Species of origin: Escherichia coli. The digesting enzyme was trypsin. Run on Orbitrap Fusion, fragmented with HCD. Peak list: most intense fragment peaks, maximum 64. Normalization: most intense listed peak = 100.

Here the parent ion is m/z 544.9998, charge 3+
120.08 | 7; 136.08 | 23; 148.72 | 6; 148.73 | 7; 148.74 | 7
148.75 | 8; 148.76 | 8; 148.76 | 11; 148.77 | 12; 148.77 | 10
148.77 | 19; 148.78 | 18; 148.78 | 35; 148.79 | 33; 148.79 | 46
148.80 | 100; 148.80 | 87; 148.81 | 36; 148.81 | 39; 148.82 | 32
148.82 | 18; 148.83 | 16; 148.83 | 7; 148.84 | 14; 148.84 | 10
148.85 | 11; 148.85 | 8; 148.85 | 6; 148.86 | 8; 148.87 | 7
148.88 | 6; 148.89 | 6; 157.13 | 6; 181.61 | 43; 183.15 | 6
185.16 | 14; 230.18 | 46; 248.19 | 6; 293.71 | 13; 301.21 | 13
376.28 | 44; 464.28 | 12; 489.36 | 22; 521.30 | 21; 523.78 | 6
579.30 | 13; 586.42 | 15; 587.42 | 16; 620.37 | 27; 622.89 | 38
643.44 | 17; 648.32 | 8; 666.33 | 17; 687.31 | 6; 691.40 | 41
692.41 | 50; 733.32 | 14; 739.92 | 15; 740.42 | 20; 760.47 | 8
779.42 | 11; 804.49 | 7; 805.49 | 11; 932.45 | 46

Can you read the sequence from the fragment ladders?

Precursor record: m/z 544.9998 | charge 3+ | neutral mass 1631.978 Da.

Take water plus a proton (19.018) as the start and read the y series from the C-terminus:
y1 376.28: +357.26 = K(+229.16)
y2 489.36: +113.08 = L/I
y3 586.42: +97.06 = P
y4 643.44: +57.02 = G
Intact peptide (MH+) less the final y ion: 989.54 = an unread stretch

b series from the N-terminal end, starting value H+ (1.007):
b1 301.21: +300.20 = A with the terminal +229.16
b2 464.28: +163.07 = Y
b3 521.30: +57.02 = G
b4 620.37: +99.07 = V
b5 691.40: +71.03 = A
b6 804.49: +113.09 = L/I

From b 804.49, y 643.44 and the neutral mass: 186.06 = a gap that fits W, or A + D, or E + G (order open)

So far the sequence reads (tmt)-AYGVAL[gap 186.06]GPLK(tmt), with masses in place of the unread parts. I and L are not distinguished.

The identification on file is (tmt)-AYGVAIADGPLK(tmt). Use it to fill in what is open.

- AD: calculated 186.064, observed 186.06
Peptide mass: 1631.965 Da (calculated).

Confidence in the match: 0.99
Ion assignments:
136.08: imm. Y
293.71: y3^2
301.21: b1
376.28: y1
464.28: b2
489.36: y2
521.30: b3
586.42: y3
620.37: b4
643.44: y4
691.40: b5
804.49: b6